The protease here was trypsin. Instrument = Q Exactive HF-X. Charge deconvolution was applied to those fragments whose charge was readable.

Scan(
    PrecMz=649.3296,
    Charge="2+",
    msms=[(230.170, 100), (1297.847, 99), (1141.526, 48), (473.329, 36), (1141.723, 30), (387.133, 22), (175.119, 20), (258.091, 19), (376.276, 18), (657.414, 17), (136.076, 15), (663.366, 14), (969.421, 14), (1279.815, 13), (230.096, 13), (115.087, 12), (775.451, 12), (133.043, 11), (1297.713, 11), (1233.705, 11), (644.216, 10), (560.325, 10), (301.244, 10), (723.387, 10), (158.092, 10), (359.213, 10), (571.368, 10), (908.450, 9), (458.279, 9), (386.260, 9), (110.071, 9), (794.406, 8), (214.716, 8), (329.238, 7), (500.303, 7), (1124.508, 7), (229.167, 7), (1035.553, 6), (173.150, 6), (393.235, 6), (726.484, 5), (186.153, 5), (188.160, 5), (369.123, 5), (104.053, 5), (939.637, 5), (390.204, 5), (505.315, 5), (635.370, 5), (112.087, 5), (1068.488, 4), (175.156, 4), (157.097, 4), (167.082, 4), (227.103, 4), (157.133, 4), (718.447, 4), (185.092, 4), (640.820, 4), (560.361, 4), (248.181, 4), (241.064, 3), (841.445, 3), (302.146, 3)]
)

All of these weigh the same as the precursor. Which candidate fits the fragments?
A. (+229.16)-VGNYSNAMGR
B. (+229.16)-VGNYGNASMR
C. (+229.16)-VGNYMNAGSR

Answer: C ((+229.16)-VGNYMNAGSR). Matched b and y ions by option: 6 for A, 6 for B and 8 for C.

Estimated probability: 0.99
Peak labels: {"104.053": "imm. M", "112.087": "imm. R-17", "136.076": "imm. Y", "158.092": "y1-17", "175.119": "y1", "230.170": "intact tag", "301.244": "a1", "302.146": "y3-17", "329.238": "b1", "386.260": "b2", "500.303": "b3", "635.370": "a4", "640.820": "precursor-17^2", "663.366": "b4", "794.406": "b5", "908.450": "b6", "969.421": "y9"}